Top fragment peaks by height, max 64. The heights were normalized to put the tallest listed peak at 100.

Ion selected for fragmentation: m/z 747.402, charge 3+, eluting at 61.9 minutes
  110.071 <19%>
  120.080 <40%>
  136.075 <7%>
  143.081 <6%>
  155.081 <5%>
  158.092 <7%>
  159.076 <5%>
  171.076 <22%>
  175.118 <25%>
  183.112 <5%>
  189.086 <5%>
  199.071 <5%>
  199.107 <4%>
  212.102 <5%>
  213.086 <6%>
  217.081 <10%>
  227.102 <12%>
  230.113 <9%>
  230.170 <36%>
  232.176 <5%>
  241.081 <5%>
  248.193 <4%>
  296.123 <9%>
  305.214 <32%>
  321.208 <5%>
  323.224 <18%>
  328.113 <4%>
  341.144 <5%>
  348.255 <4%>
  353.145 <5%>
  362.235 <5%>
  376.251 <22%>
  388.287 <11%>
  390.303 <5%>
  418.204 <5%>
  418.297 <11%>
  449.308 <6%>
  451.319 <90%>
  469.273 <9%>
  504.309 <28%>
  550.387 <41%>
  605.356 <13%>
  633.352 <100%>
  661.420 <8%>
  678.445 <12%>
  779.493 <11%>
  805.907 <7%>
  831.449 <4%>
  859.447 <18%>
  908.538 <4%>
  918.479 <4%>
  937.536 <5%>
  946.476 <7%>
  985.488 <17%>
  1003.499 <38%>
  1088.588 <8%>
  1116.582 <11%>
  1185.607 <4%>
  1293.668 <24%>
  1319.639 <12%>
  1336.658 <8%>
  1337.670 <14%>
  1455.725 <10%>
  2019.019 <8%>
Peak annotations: {"y1 +K(tmtpro)": 451.319, "y2 +V": 550.387, "y3 +Q": 678.445, "y4 +T": 779.493, "y5 +E": 908.538, "b1 +(tmtpro)-A": 376.251, "b2 +Q": 504.309, "b3 +E": 633.352, "b5 +PE": 859.447, "b6 +S": 946.476, "b7 +G": 1003.499, "b8 +L": 1116.582, "y3-NH3": 661.420, "b7-H2O": 985.488, "b9-H2O": 1185.607, "a1": 348.255, "a3": 605.356, "a5": 831.449, "a6": 918.479, "a8": 1088.588, "internal ES-CO": 189.086, "internal ES-H2O": 199.071, "internal EP-CO": 199.107, "internal TQ-H2O": 212.102, "internal ES": 217.081, "internal EP": 227.102, "internal TQ": 230.113, "cleaved tag": 305.214}
Interpretation: (tmtpro)-AQEPESGLSEETQVK(tmtpro), high
Chemical formula: C83[13C]14H160N20[15N]4O35
Share of listed intensity explained: 58%
Cleavages seen: 12 of 14
Source protein: DNA-dependent protein kinase catalytic subunit (Prkdc, P97313)
Protein positions: 4091-4105
Species: Mus musculus
Precursor neutral mass: 2239.184 Da
Order not shown by the fragments: P4-E5, S9-E10

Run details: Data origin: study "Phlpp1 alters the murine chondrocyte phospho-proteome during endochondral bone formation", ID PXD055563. The sample under study is from Mus musculus. The digesting enzyme was trypsin. Mass spectrometer used: Orbitrap Fusion Lumos.